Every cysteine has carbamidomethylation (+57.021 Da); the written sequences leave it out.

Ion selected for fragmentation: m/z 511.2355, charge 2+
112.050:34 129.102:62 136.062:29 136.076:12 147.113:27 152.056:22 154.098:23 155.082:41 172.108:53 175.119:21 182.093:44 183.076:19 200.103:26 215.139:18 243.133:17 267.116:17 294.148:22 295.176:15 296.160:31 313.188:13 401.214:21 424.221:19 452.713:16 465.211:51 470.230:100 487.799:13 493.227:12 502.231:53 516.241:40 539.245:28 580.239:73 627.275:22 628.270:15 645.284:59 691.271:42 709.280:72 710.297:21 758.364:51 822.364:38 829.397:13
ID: QALEDGNM(+15.99)K
Certainty: 0.99
Not ruled out: none
Modifications: oxidation on M8
Molecular formula: C40H68N12O17S
Theoretical neutral mass: 1020.4546 Da
Mass error: +1.8 ppm
Share of listed intensity explained: 69%
Backbone bonds with an ion: 6 of 8
Residues whose order the peaks leave open: Q1-A2, G6-N7
Interpreted peaks:
mz,ion
129.10,y1-H2O+
147.11,y1+
172.11,a2+
182.09,b2-H2O+
183.08,b2-NH3+
200.10,b2+
215.14,internal-LE-CO
243.13,internal-LE
294.15,y2+
295.18,b3-H2O+
296.16,b3-NH3+
313.19,b3+
401.21,y4-CH4SO+
424.22,b4-H2O+
465.21,y4+
502.23,p-H2O++
516.24,y5-CH4SO+
539.25,b5-H2O+
580.24,y5+
645.28,y6-CH4SO+
691.27,y6-H2O+
709.28,y6+
758.36,y7-CH4SO+
822.36,y7+

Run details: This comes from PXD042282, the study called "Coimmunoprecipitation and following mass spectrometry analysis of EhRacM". Taxonomy: Entamoeba histolytica HM-1:IMSS. Recorded for this sample: strain: HM-1:IMSS; material: trophozoites; genotype: HA-EhRacM overexpression; treatment: DSP crosslinking; medium: BIS medium; extract: anti-HA co-immunoprecipitation eluate. Cleavage enzyme: trypsin. Acquired on Orbitrap Fusion Lumos.